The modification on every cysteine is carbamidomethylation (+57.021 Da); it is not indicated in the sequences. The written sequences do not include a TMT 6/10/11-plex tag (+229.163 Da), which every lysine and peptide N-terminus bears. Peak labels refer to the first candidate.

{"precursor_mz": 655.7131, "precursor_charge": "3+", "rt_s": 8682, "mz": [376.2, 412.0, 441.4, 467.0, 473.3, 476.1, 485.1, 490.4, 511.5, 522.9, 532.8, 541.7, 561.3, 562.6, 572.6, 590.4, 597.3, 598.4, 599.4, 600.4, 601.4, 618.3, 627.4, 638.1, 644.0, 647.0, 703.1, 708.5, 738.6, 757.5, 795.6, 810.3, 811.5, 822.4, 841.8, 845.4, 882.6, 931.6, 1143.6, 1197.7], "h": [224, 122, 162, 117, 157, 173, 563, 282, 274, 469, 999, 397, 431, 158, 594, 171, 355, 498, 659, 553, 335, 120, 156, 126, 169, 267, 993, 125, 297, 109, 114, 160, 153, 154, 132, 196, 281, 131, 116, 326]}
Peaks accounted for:
y1: 376.2
y2: 490.4
y3: 561.3
y4: 708.5
y5: 822.4
y5(2+): 412.0
b6: 931.6
b7(2+): 522.9
b8: 1143.6
b8(2+): 572.6
b10(2+): 703.1
b11(2+): 738.6
y2-NH3: 473.3
b12(2+) or y12-H2O(2+): 795.6
Match: QELLAM[Oxidation]LVNFANK, 99%
Modifications: oxidation on M6
Theoretical neutral mass: 1964.1171 Da
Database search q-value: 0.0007
Taxon: Homo sapiens
Neutral mass: 1964.117 Da
Order not fixed by the main ion series: Q1-M6

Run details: Origin (species): Homo sapiens. The peptides result from digestion with trypsin. Instrument and fragmentation method: Orbitrap Fusion Lumos, CID. Fragment tolerance: 0.5 m/z.